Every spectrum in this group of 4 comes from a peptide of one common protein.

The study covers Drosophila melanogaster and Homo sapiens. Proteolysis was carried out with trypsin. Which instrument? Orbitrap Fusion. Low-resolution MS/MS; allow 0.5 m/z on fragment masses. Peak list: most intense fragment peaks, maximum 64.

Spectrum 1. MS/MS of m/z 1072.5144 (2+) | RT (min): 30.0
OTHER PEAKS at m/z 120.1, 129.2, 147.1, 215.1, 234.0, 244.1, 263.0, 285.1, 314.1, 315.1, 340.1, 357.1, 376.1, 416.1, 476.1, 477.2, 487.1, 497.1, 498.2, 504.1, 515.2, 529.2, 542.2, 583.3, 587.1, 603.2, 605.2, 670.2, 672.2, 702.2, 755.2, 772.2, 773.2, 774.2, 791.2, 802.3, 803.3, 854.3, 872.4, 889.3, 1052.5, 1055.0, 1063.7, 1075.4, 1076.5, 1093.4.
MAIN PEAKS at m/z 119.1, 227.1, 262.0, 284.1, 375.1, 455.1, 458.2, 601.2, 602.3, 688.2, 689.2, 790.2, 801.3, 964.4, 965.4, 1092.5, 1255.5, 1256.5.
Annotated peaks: 147.1 (y1+) | 504.1 (y4+) | 601.2 (y5+) | 688.2 (y6+) | 801.3 (y7+) | 964.4 (y8+) | 1092.5 (y9+) | 1255.5 (y10+) | 476.1 (b4+) | 605.2 (b5+) | 790.2 (b7+) | 889.3 (b8+) | 1052.5 (b9+) | 487.1 (y4-NH3+) | 583.3 (y5-H2O+) | 670.2 (y6-H2O+) | 1075.4 (y9-NH3+) | 458.2 (b4-H2O+) | 587.1 (b5-H2O+) | 702.2 (b6-NH3+) | 772.2 (b7-H2O+) | 773.2 (b7-NH3+) | 872.4 (b8-NH3+) | 234.0 (a2+) | 262.0 (y2+ or b2+) | 375.1 (y3+ or b3+) | 477.2 (b4+ isotope) | 602.3 (y5+ isotope) | 689.2 (y6+ isotope) | 791.2 (b7+ isotope) | 802.3 (y7+ isotope) | 965.4 (y8+ isotope) | 1093.4 (y9+ isotope) | 1256.5 (y10+ isotope)
Putative IDs:
* TC[Carbamidomethyl]ITENAVYQYLSPELDK (very high, 99%)

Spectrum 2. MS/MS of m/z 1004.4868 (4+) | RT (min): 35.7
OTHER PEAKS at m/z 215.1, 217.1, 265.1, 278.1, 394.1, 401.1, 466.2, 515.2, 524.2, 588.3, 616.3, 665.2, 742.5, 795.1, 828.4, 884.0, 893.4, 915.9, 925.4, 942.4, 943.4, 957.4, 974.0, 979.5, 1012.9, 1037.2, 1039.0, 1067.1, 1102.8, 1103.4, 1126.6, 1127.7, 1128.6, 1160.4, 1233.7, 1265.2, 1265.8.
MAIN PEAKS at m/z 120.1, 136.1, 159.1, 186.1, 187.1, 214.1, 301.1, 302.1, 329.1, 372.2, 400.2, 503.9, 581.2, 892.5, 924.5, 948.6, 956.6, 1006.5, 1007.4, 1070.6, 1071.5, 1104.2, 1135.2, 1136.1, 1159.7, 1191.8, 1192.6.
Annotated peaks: 588.3 (y4+) | 1006.5 (y8+) | 503.9 (y8++) | 742.5 (y12++) | 828.4 (y14++) | 956.6 (y16++) | 1070.6 (y18++) | 1135.2 (y19++) | 1191.8 (y20++) | 1265.2 (y21++) | 1067.1 (y26+++) | 301.1 (b3+) | 400.2 (b4+) | 515.2 (b5+) | 616.3 (b6+) | 1192.6 (b31+++) | 159.1 (a2+) | 372.2 (a4+) | 892.5 (y15++ or y7-NH3+) | 120.1 (immonium F) | 136.1 (immonium Y) | 401.1 (b4+ isotope) | 1007.4 (y8+ isotope)
Putative IDs:
* SVNVDTSNYTYELFLEEVQQTAHVQLPHAIFM[Oxidation]M[Oxidation]K (very high, 99%)

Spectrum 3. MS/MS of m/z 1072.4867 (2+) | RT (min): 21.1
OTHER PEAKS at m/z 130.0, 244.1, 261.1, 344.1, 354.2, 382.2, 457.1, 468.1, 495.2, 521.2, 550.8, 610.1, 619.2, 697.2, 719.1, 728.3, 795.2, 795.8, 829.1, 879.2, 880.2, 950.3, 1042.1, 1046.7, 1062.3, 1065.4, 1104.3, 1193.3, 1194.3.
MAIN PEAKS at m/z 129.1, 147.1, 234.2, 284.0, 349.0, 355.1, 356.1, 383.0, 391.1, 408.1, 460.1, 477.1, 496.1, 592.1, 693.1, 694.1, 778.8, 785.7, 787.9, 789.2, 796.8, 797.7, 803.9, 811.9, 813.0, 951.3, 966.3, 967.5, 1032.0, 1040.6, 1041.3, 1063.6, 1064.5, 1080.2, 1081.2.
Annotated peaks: 147.1 (y1+) | 261.1 (y2+) | 408.1 (y3+) | 521.2 (y4+) | 880.2 (y7+) | 951.3 (y8+) | 811.9 (y14++) | 391.1 (b3+) | 950.3 (b8+) | 1193.3 (b10+) | 129.1 (y1-H2O+) | 244.1 (y2-NH3+) | 619.2 (b5-NH3+) | 1063.6 (parent-H2O++) | 1194.3 (b10+ isotope)
Putative IDs:
* KFDMNSNIDQAETEIM[Oxidation]NK (very high, 99%)

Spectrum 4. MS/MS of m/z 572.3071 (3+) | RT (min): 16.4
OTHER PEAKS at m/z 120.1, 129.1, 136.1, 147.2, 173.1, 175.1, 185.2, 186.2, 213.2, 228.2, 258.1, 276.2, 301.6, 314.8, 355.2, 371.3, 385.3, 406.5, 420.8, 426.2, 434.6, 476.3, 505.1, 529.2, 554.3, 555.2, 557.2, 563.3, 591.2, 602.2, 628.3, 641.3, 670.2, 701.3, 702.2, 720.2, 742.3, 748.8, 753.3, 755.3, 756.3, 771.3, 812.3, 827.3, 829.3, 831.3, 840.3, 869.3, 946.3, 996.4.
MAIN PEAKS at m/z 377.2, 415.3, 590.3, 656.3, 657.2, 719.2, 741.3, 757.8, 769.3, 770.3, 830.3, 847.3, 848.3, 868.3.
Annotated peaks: 175.1 (y1+) | 276.2 (y2+) | 377.2 (y3+) | 476.3 (y4+) | 590.3 (y5+) | 719.2 (y6+) | 847.3 (y7+) | 946.3 (y8+) | 371.3 (b3+) | 557.2 (b5+) | 656.3 (b6+) | 769.3 (b7+) | 385.3 (b7++) | 868.3 (b8+) | 434.6 (b8++) | 996.4 (b9+) | 563.3 (b10++) | 670.2 (b12++) | 258.1 (y2-H2O+) | 701.3 (y6-H2O+) | 702.2 (y6-NH3+) | 829.3 (y7-H2O+) | 415.3 (y7-H2O++) | 529.2 (a5+) | 628.3 (a6+) | 591.2 (y5+ isotope) | 657.2 (b6+ isotope) | 770.3 (b7+ isotope) | 848.3 (y7+ isotope) | 869.3 (b8+ isotope)
Putative IDs:
* VDRDAVLVQENVTTR (very high, 99%)

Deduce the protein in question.
Uncharacterized protein, isoform D (Dmel\CG31974, M9PDQ9, Drosophila melanogaster).

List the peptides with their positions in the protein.
TCITENAVYQYLSPELDK (83-100), VDRDAVLVQENVTTR (133-147), KFDMNSNIDQAETEIMNK (198-215), SVNVDTSNYTYELFLEEVQQTAHVQLPHAIFMMK (335-368).

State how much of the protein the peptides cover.
20% coverage, from 85 of 416 residues.